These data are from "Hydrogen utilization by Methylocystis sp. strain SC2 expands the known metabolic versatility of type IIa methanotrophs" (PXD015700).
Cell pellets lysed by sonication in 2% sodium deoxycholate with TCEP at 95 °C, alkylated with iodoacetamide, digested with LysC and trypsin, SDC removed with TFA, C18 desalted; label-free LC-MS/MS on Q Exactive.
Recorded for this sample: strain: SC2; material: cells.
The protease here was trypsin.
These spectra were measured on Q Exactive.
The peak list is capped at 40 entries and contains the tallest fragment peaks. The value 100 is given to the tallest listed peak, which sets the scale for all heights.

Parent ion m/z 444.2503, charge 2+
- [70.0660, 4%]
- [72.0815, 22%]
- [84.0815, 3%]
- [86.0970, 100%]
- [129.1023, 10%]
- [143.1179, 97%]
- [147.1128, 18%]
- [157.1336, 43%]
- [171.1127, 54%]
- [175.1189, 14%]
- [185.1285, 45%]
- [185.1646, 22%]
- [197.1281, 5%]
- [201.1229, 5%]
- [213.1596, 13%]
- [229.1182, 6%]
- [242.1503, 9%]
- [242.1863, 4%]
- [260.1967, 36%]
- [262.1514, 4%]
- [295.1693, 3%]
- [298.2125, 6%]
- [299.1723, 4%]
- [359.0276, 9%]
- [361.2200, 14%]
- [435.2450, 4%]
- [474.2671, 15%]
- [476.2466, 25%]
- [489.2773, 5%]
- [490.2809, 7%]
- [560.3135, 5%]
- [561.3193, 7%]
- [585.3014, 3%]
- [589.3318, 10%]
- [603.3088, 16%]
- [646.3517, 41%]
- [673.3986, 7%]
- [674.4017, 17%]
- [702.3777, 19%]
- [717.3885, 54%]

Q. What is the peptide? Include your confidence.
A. GLAGLDVSR - 0.99

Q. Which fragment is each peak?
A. 175.1189 [y1] | 262.1514 [y2] | 361.2200 [y3] | 476.2466 [y4] | 589.3318 [y5] | 295.1693 [y5++] | 646.3517 [y6] | 717.3885 [y7] | 171.1127 [b2] | 242.1503 [b3] | 299.1723 [b4] | 143.1179 [a2] | 435.2450 [precursor-H2O++] | 157.1336 [internal-LA-CO] | 185.1285 [internal-LA] | 201.1229 [internal-LD-CO] | 229.1182 [internal-LD] | 72.0815 [imm. V] | 86.0970 [imm. L/I]

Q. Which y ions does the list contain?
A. y1, y2, y3, y4, y5, y6 and y7.

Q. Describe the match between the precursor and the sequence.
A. The expected m/z is 444.2509, making the error -1.3 ppm.

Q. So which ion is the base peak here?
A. m/z 86.0970 is due to imm. L/I, that is, the immonium ion of leucine or isoleucine.

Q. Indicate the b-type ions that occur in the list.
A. b2, b3 and b4.